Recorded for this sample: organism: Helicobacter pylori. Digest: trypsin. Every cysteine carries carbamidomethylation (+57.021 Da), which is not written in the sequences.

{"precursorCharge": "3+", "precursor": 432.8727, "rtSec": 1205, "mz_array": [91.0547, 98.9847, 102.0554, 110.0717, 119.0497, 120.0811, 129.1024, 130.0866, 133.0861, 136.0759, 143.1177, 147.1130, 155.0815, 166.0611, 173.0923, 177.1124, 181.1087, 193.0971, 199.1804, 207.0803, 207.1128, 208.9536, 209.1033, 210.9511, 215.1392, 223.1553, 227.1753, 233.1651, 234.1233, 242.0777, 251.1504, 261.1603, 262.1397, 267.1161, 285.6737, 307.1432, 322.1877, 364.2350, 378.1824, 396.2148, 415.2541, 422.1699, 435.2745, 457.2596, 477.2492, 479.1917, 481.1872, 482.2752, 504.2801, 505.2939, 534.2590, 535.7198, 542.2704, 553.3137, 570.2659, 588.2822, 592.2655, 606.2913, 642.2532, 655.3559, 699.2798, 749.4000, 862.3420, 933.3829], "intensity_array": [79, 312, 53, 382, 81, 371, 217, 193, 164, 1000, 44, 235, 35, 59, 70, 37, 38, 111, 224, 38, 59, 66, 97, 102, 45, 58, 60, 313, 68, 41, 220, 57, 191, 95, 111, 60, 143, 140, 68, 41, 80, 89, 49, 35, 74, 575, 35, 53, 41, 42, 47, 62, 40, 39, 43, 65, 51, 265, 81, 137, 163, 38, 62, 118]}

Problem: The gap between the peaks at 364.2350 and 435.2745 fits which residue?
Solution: The step is 71.0395; alanine (A) has residue mass 71.0371 and matches it.

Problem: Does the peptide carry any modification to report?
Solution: Nope.

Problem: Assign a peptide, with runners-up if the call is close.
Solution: ILHAYGYGCDK (99%)

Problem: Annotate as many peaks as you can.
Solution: {"147.11": "y1", "262.14": "y2", "422.17": "y3", "479.19": "y4", "642.25": "y5", "699.28": "y6", "862.34": "y7", "933.38": "y8", "535.72": "y9^2", "592.27": "y10^2", "227.18": "b2", "364.24": "b3", "435.27": "b4", "655.36": "b6", "129.10": "y1-18", "130.09": "y1-17", "199.18": "a2", "181.11": "HA-28 internal", "209.10": "HA internal", "223.16": "LH-28 internal", "251.15": "LH internal", "322.19": "LHA internal", "110.07": "immonium H", "136.08": "immonium Y"}

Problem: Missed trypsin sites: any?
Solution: Missed sites: 0.

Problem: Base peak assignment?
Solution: The ion immonium Y accounts for m/z 136.0759: the immonium ion of tyrosine.